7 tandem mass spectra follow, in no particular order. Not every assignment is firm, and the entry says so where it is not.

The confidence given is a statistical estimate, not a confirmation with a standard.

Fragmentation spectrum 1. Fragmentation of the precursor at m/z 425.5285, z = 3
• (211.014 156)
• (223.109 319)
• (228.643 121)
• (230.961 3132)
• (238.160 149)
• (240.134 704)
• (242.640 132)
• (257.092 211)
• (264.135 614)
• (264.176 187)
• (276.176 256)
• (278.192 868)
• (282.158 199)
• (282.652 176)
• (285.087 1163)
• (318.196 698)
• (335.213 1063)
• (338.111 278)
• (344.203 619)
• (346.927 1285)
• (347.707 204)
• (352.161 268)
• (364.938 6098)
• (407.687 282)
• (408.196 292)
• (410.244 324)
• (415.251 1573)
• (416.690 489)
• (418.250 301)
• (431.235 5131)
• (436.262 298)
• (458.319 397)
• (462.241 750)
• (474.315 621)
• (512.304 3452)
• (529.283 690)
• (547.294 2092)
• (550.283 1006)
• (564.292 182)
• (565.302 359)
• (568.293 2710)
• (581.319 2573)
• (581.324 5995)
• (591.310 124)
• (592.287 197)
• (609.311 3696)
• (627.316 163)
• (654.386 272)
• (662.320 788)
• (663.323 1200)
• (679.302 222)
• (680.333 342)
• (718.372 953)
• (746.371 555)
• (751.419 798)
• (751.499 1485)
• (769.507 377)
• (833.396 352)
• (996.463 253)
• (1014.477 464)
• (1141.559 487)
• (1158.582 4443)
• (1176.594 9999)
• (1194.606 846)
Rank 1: R[+6.0201]TES[+79.9663]FHSYR[+6.0201]
How sure: almost certain
Lower-ranked matches: none
Peaks accounted for:
• (211.014 156) = ?
• (223.109 319) = ?
• (228.643 121) = ?
• (230.961 3132) = ?
• (238.160 149) = ?
• (240.134 704) = ?
• (242.640 132) = ?
• (257.092 211) = ?
• (264.135 614) = ?
• (264.176 187) = b2
• (276.176 256) = ?
• (278.192 868) = ?
• (282.158 199) = ?
• (282.652 176) = ?
• (285.087 1163) = ?
• (318.196 698) = ?
• (335.213 1063) = ?
• (338.111 278) = ?
• (344.203 619) = y2
• (346.927 1285) = ?
• (347.707 204) = ?
• (352.161 268) = ?
• (364.938 6098) = ?
• (407.687 282) = ?
• (408.196 292) = ?
• (410.244 324) = ?
• (415.251 1573) = ?
• (416.690 489) = ?
• (418.250 301) = ?
• (431.235 5131) = y3
• (436.262 298) = ?
• (458.319 397) = ?
• (462.241 750) = b4-H3PO4
• (474.315 621) = ?
• (512.304 3452) = ?
• (529.283 690) = ?
• (547.294 2092) = ?
• (550.283 1006) = y4-H2O
• (564.292 182) = ?
• (565.302 359) = ?
• (568.293 2710) = y4
• (581.319 2573) = ?
• (581.324 5995) = ?
• (591.310 124) = ?
• (592.287 197) = ?
• (609.311 3696) = b5-H3PO4
• (627.316 163) = ?
• (654.386 272) = ?
• (662.320 788) = ?
• (663.323 1200) = ?
• (679.302 222) = ?
• (680.333 342) = ?
• (718.372 953) = ?
• (746.371 555) = b6-H3PO4
• (751.419 798) = ?
• (751.499 1485) = ?
• (769.507 377) = ?
• (833.396 352) = b7-H3PO4
• (996.463 253) = b8-H3PO4
• (1014.477 464) = y8-H3PO4
• (1141.559 487) = ?
• (1158.582 4443) = ?
• (1176.594 9999) = ?
• (1194.606 846) = ?

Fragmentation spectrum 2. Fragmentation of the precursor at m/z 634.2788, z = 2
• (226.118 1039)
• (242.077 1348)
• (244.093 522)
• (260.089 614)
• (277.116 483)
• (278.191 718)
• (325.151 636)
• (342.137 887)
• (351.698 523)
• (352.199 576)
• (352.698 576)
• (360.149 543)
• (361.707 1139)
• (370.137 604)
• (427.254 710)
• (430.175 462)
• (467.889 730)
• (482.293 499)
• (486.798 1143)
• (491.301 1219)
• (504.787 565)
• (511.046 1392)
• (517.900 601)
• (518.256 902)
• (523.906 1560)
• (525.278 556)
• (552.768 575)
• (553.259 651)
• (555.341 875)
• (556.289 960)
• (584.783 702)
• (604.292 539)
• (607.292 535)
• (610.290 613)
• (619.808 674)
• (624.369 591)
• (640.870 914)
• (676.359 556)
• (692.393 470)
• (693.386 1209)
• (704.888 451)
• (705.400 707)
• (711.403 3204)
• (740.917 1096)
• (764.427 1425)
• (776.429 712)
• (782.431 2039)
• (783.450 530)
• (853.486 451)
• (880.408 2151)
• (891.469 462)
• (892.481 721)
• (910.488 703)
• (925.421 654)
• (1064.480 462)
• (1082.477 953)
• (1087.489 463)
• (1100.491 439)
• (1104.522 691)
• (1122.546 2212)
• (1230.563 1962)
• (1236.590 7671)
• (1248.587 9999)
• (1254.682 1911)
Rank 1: GSDGAASS[+79.9663]YQLK[+4.0251]
How sure: more likely than not
Lower-ranked matches: GSDGAAS[+79.9663]SYQLK[+4.0251] (less likely)
Same sequence; the site is what is uncertain.
Peaks accounted for (best match):
• (226.118 1039) = ?
• (242.077 1348) = b3-H2O
• (244.093 522) = ?
• (260.089 614) = b3
• (277.116 483) = ?
• (278.191 718) = ?
• (325.151 636) = ?
• (342.137 887) = ?
• (351.698 523) = ?
• (352.199 576) = ?
• (352.698 576) = ?
• (360.149 543) = ?
• (361.707 1139) = ?
• (370.137 604) = b5-H2O
• (427.254 710) = ?
• (430.175 462) = ?
• (467.889 730) = ?
• (482.293 499) = ?
• (486.798 1143) = ?
• (491.301 1219) = ?
• (504.787 565) = ?
• (511.046 1392) = ?
• (517.900 601) = ?
• (518.256 902) = ?
• (523.906 1560) = ?
• (525.278 556) = ?
• (552.768 575) = ?
• (553.259 651) = ?
• (555.341 875) = y4
• (556.289 960) = ?
• (584.783 702) = ?
• (604.292 539) = ?
• (607.292 535) = ?
• (610.290 613) = ?
• (619.808 674) = ?
• (624.369 591) = y5-H3PO4
• (640.870 914) = ?
• (676.359 556) = ?
• (692.393 470) = ?
• (693.386 1209) = ?
• (704.888 451) = ?
• (705.400 707) = ?
• (711.403 3204) = y6-H3PO4
• (740.917 1096) = ?
• (764.427 1425) = ?
• (776.429 712) = ?
• (782.431 2039) = y7-H3PO4
• (783.450 530) = ?
• (853.486 451) = y8-H3PO4
• (880.408 2151) = y7
• (891.469 462) = ?
• (892.481 721) = ?
• (910.488 703) = y9-H3PO4
• (925.421 654) = ?
• (1064.480 462) = ?
• (1082.477 953) = ?
• (1087.489 463) = ?
• (1100.491 439) = ?
• (1104.522 691) = ?
• (1122.546 2212) = ?
• (1230.563 1962) = ?
• (1236.590 7671) = ?
• (1248.587 9999) = ?
• (1254.682 1911) = ?

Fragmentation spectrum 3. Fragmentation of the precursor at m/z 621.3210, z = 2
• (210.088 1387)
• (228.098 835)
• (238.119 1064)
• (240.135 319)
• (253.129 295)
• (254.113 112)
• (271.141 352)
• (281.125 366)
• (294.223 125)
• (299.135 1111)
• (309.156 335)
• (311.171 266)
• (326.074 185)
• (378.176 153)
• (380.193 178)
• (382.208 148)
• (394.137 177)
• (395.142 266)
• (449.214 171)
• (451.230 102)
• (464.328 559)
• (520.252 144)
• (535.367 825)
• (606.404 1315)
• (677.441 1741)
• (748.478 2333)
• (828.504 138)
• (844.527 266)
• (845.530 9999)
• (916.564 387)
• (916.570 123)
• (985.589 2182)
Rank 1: ASS[+79.9663]APAAAAGLLR[+6.0201]
How sure: highly likely
Lower-ranked matches: AS[+79.9663]SAPAAAAGLLR[+6.0201] (less likely)
Same sequence; the site is what is uncertain.
Peaks accounted for (best match):
• (210.088 1387) = ?
• (228.098 835) = b3-H3PO4
• (238.119 1064) = ?
• (240.135 319) = internal-APA
• (253.129 295) = ?
• (254.113 112) = ?
• (271.141 352) = internal-AAAG
• (281.125 366) = ?
• (294.223 125) = y2
• (299.135 1111) = b4-H3PO4
• (309.156 335) = ?
• (311.171 266) = internal-APAA
• (326.074 185) = b3
• (378.176 153) = ?
• (380.193 178) = ?
• (382.208 148) = internal-PAAAA
• (394.137 177) = ?
• (395.142 266) = ?
• (449.214 171) = ?
• (451.230 102) = ?
• (464.328 559) = y4
• (520.252 144) = ?
• (535.367 825) = y5
• (606.404 1315) = y6
• (677.441 1741) = y7
• (748.478 2333) = y8
• (828.504 138) = y9-NH3
• (844.527 266) = ?
• (845.530 9999) = y9
• (916.564 387) = ?
• (916.570 123) = y10
• (985.589 2182) = y11-H3PO4

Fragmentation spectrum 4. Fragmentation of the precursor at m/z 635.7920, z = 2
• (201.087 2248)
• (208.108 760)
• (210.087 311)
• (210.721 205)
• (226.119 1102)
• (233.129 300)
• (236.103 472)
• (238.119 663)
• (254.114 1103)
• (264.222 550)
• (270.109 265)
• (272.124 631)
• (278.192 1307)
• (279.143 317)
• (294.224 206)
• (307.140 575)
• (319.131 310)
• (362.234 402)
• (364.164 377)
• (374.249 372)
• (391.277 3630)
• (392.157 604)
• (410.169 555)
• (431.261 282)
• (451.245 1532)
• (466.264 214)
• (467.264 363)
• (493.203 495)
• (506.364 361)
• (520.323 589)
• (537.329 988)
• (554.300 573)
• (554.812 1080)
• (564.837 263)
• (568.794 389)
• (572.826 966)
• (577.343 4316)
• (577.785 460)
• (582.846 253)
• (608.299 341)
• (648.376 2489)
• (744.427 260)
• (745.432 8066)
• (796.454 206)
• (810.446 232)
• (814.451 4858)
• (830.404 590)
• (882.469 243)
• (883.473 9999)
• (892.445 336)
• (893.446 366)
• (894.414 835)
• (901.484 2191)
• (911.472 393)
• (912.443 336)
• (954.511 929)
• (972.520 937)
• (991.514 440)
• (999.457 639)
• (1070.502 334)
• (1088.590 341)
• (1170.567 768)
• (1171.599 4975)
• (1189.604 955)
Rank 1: EAASS[+79.9663]PAGEPLR[+6.0201]
How sure: almost certain
Lower-ranked matches: none
Peaks accounted for:
• (201.087 2248) = b2
• (208.108 760) = ?
• (210.087 311) = ?
• (210.721 205) = ?
• (226.119 1102) = internal-PAG
• (233.129 300) = ?
• (236.103 472) = ?
• (238.119 663) = ?
• (254.114 1103) = b3-H2O
• (264.222 550) = ?
• (270.109 265) = ?
• (272.124 631) = b3
• (278.192 1307) = ?
• (279.143 317) = ?
• (294.224 206) = y2
• (307.140 575) = ?
• (319.131 310) = ?
• (362.234 402) = ?
• (364.164 377) = ?
• (374.249 372) = y3-NH3
• (391.277 3630) = y3
• (392.157 604) = ?
• (410.169 555) = ?
• (431.261 282) = ?
• (451.245 1532) = y9-H3PO4^2+
• (466.264 214) = ?
• (467.264 363) = ?
• (493.203 495) = ?
• (506.364 361) = ?
• (520.323 589) = y4
• (537.329 988) = ?
• (554.300 573) = ?
• (554.812 1080) = ?
• (564.837 263) = ?
• (568.794 389) = ?
• (572.826 966) = ?
• (577.343 4316) = y5
• (577.785 460) = ?
• (582.846 253) = ?
• (608.299 341) = ?
• (648.376 2489) = y6
• (744.427 260) = ?
• (745.432 8066) = y7
• (796.454 206) = ?
• (810.446 232) = ?
• (814.451 4858) = y8-H3PO4
• (830.404 590) = ?
• (882.469 243) = ?
• (883.473 9999) = ?
• (892.445 336) = ?
• (893.446 366) = ?
• (894.414 835) = y8-H2O
• (901.484 2191) = y9-H3PO4
• (911.472 393) = ?
• (912.443 336) = y8
• (954.511 929) = ?
• (972.520 937) = y10-H3PO4
• (991.514 440) = ?
• (999.457 639) = y9
• (1070.502 334) = y10
• (1088.590 341) = ?
• (1170.567 768) = ?
• (1171.599 4975) = ?
• (1189.604 955) = ?

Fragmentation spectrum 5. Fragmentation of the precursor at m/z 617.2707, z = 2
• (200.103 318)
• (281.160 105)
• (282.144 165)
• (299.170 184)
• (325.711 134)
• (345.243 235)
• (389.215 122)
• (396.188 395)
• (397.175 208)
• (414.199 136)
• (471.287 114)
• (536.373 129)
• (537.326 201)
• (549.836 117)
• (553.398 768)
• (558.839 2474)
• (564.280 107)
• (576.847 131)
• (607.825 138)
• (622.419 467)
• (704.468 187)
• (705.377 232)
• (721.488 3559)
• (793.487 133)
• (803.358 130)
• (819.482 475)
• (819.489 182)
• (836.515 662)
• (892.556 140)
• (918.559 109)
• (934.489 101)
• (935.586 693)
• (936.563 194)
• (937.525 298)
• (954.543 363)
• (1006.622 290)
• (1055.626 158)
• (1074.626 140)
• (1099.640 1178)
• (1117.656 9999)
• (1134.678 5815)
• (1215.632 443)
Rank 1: ETAESFGS[+79.9663]PPK[+4.0251]
How sure: less likely
Lower-ranked matches: ETAES[+79.9663]FGSPPK[+4.0251] (less likely)
Same sequence; the site is what is uncertain.
Peaks accounted for (best match):
• (200.103 318) = ?
• (281.160 105) = ?
• (282.144 165) = ?
• (299.170 184) = ?
• (325.711 134) = ?
• (345.243 235) = y3
• (389.215 122) = ?
• (396.188 395) = ?
• (397.175 208) = ?
• (414.199 136) = ?
• (471.287 114) = y5-H3PO4
• (536.373 129) = ?
• (537.326 201) = ?
• (549.836 117) = ?
• (553.398 768) = ?
• (558.839 2474) = ?
• (564.280 107) = ?
• (576.847 131) = ?
• (607.825 138) = ?
• (622.419 467) = ?
• (704.468 187) = ?
• (705.377 232) = y7-H3PO4
• (721.488 3559) = ?
• (793.487 133) = ?
• (803.358 130) = y7
• (819.482 475) = ?
• (819.489 182) = ?
• (836.515 662) = ?
• (892.556 140) = ?
• (918.559 109) = ?
• (934.489 101) = ?
• (935.586 693) = ?
• (936.563 194) = ?
• (937.525 298) = ?
• (954.543 363) = ?
• (1006.622 290) = ?
• (1055.626 158) = ?
• (1074.626 140) = ?
• (1099.640 1178) = ?
• (1117.656 9999) = ?
• (1134.678 5815) = ?
• (1215.632 443) = ?

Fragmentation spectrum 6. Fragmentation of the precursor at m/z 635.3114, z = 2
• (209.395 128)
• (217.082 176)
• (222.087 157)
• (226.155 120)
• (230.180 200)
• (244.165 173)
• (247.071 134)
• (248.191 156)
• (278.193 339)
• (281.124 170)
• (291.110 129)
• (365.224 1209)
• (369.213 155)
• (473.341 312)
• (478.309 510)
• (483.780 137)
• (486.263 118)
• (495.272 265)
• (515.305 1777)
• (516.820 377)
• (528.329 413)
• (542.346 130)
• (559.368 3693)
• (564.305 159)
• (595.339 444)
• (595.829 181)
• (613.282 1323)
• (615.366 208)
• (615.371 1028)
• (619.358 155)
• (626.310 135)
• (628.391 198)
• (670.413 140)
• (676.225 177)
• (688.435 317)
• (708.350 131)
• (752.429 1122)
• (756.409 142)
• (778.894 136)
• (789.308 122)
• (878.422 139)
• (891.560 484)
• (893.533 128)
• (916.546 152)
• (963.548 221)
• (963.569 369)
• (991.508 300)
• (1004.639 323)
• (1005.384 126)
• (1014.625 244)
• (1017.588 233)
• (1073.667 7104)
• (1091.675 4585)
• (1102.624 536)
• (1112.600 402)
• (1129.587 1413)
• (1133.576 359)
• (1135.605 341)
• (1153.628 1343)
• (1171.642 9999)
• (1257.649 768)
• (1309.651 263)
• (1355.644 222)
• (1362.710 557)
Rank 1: S[+79.9663]LTR[+6.0201]S[+79.9663]PPAIR[+6.0201]
How sure: almost certain
Lower-ranked matches: none
Peaks accounted for:
• (209.395 128) = ?
• (217.082 176) = ?
• (222.087 157) = ?
• (226.155 120) = ?
• (230.180 200) = ?
• (244.165 173) = ?
• (247.071 134) = ?
• (248.191 156) = ?
• (278.193 339) = ?
• (281.124 170) = ?
• (291.110 129) = ?
• (365.224 1209) = ?
• (369.213 155) = ?
• (473.341 312) = ?
• (478.309 510) = ?
• (483.780 137) = ?
• (486.263 118) = y8-H2O^2+
• (495.272 265) = y8^2+
• (515.305 1777) = ?
• (516.820 377) = ?
• (528.329 413) = ?
• (542.346 130) = y5-NH3
• (559.368 3693) = y5
• (564.305 159) = ?
• (595.339 444) = ?
• (595.829 181) = ?
• (613.282 1323) = b5-H3PO4
• (615.366 208) = ?
• (615.371 1028) = ?
• (619.358 155) = ?
• (626.310 135) = precursor-H2O^2+
• (628.391 198) = y6-H3PO4
• (670.413 140) = ?
• (676.225 177) = ?
• (688.435 317) = ?
• (708.350 131) = y6-H2O
• (752.429 1122) = ?
• (756.409 142) = ?
• (778.894 136) = ?
• (789.308 122) = ?
• (878.422 139) = b8-H3PO4
• (891.560 484) = y8-H3PO4
• (893.533 128) = ?
• (916.546 152) = ?
• (963.548 221) = ?
• (963.569 369) = ?
• (991.508 300) = b9-H3PO4
• (1004.639 323) = y9-H3PO4
• (1005.384 126) = ?
• (1014.625 244) = ?
• (1017.588 233) = ?
• (1073.667 7104) = ?
• (1091.675 4585) = ?
• (1102.624 536) = y9
• (1112.600 402) = ?
• (1129.587 1413) = ?
• (1133.576 359) = ?
• (1135.605 341) = ?
• (1153.628 1343) = ?
• (1171.642 9999) = ?
• (1257.649 768) = ?
• (1309.651 263) = ?
• (1355.644 222) = ?
• (1362.710 557) = ?

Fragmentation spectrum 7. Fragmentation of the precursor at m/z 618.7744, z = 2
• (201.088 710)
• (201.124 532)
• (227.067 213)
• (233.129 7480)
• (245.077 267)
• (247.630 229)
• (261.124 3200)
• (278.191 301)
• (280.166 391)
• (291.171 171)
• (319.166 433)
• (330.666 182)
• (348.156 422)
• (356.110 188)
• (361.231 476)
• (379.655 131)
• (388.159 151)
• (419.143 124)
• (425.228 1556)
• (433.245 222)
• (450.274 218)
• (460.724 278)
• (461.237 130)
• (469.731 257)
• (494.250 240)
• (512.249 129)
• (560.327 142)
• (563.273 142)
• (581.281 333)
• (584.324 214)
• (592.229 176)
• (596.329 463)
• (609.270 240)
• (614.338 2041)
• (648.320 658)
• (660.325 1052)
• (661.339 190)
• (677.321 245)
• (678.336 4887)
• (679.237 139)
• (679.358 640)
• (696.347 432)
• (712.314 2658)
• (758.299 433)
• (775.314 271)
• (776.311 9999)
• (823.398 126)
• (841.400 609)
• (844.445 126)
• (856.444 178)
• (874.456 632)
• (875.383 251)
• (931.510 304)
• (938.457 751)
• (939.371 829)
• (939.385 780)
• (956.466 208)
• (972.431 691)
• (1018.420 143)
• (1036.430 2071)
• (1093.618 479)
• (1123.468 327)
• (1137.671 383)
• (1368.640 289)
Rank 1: LSPYPSS[+79.9663]PM[+15.9949]R[+6.0201]
How sure: almost certain
Lower-ranked matches: none
Peaks accounted for:
• (201.088 710) = ?
• (201.124 532) = b2
• (227.067 213) = ?
• (233.129 7480) = internal-PY-CO
• (245.077 267) = ?
• (247.630 229) = ?
• (261.124 3200) = internal-PY
• (278.191 301) = ?
• (280.166 391) = b3-H2O
• (291.171 171) = ?
• (319.166 433) = ?
• (330.666 182) = ?
• (348.156 422) = internal-SPY
• (356.110 188) = ?
• (361.231 476) = y3-CH4SO
• (379.655 131) = y6-H2O^2+
• (388.159 151) = ?
• (419.143 124) = ?
• (425.228 1556) = y3
• (433.245 222) = a4
• (450.274 218) = ?
• (460.724 278) = ?
• (461.237 130) = b4
• (469.731 257) = y8-H3PO4^2+
• (494.250 240) = y4-H3PO4
• (512.249 129) = ?
• (560.327 142) = ?
• (563.273 142) = ?
• (581.281 333) = y5-H3PO4
• (584.324 214) = ?
• (592.229 176) = y4
• (596.329 463) = ?
• (609.270 240) = ?
• (614.338 2041) = ?
• (648.320 658) = ?
• (660.325 1052) = ?
• (661.339 190) = ?
• (677.321 245) = ?
• (678.336 4887) = y6-H3PO4
• (679.237 139) = ?
• (679.358 640) = ?
• (696.347 432) = ?
• (712.314 2658) = y6-CH4SO
• (758.299 433) = y6-H2O
• (775.314 271) = ?
• (776.311 9999) = y6
• (823.398 126) = ?
• (841.400 609) = y7-H3PO4
• (844.445 126) = ?
• (856.444 178) = ?
• (874.456 632) = ?
• (875.383 251) = y7-CH4SO
• (931.510 304) = ?
• (938.457 751) = y8-H3PO4
• (939.371 829) = y7
• (939.385 780) = ?
• (956.466 208) = ?
• (972.431 691) = y8-CH4SO
• (1018.420 143) = y8-H2O
• (1036.430 2071) = y8
• (1093.618 479) = ?
• (1123.468 327) = y9
• (1137.671 383) = ?
• (1368.640 289) = ?

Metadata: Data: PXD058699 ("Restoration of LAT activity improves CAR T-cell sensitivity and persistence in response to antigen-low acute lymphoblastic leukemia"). Taxon: Homo sapiens. The study asks why CD22BBz CAR T-cells respond poorly to antigen-low leukemia, using SILAC phosphoproteomics. CD22BBz CAR Jurkat cells were co-incubated for 15 minutes with NALM6 cells expressing wild-type or low CD22. Heavy and light CAR-Jurkat cells were mixed per replicate, with label-flip in two of four replicates. Proteins were cut into peptides with trypsin. The mass spectrometer used for acquisition was Q Exactive HF-X. Fragment peaks have been charge-reduced to 1+ wherever their charge could be determined.